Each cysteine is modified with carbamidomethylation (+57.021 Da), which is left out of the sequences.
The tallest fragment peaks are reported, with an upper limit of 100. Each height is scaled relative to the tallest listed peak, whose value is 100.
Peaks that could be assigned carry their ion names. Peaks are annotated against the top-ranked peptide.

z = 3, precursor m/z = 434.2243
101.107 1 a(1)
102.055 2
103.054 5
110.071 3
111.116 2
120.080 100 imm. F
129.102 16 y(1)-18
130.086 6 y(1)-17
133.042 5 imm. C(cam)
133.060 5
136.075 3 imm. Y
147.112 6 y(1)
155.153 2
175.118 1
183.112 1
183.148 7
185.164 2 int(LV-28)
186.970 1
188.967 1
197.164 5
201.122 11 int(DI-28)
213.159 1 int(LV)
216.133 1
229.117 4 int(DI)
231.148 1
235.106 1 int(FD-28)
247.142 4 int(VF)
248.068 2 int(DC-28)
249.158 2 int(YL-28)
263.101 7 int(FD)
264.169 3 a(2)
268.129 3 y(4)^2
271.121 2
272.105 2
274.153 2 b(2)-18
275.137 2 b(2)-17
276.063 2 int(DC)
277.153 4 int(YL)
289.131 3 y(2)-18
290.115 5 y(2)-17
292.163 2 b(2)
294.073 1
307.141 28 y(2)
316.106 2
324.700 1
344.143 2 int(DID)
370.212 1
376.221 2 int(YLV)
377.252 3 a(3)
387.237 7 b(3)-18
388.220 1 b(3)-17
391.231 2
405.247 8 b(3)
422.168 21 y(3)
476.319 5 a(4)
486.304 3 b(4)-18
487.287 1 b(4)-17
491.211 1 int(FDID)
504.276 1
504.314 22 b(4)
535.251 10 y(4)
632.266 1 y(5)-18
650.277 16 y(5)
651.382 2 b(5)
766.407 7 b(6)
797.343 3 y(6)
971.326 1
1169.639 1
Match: KYLVFDIDCK
ID confidence: confident, 99%
Modified residues: only the fixed ones; Theoretical neutral mass: 1299.6533 Da; Matched intensity: 87%; Backbone bonds with an ion: 8 of 9; Source protein: Bm9329 (Bm9329, A0A4E9FH70); Precursor neutral mass: 1299.651 Da

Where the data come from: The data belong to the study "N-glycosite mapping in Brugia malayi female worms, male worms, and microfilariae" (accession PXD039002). The sample is from Brugia malayi. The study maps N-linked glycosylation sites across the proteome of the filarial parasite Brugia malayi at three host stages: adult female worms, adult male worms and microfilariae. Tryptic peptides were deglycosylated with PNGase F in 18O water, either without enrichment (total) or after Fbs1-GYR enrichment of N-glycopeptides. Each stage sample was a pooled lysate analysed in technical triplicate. Experimental condition: material: whole worms; time: adult male; treatment: PNGase F deglycosylation in 18O water; extract: total tryptic peptides (no enrichment). The proteins were cleaved with trypsin. Spectra were acquired on Q Exactive.